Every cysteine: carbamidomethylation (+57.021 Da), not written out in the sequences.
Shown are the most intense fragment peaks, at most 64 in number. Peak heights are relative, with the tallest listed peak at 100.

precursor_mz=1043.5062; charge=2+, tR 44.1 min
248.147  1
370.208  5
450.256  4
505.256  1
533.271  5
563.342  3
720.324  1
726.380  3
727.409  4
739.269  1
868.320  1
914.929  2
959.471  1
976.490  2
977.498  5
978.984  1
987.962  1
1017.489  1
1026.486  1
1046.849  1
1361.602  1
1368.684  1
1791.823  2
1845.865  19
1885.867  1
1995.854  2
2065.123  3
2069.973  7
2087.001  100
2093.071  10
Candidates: {"LQQYGEDYLSYYITTTK": "90%"}
Modified residues: none; Error: +1.7 ppm; Share of listed intensity explained: 11%; Bond coverage: 5 of 16; Protein: ATP-binding cassette, subfamily B, MsbA (SAMN05444388_10396, A0A1M5KJ47); Location: 65-81; Species: Flavobacterium johnsoniae; Observed mass: 2084.998 Da
What each peak is:
ion	m/z
b3	370.208
y4	450.256
b4	533.271
y5	563.342
y8-NH3	959.471
y8	976.490

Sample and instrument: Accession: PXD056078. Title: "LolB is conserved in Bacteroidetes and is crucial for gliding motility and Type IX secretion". Source organism: Flavobacterium johnsoniae. enzyme=trypsin. Acquisition instrument: timsTOF Pro.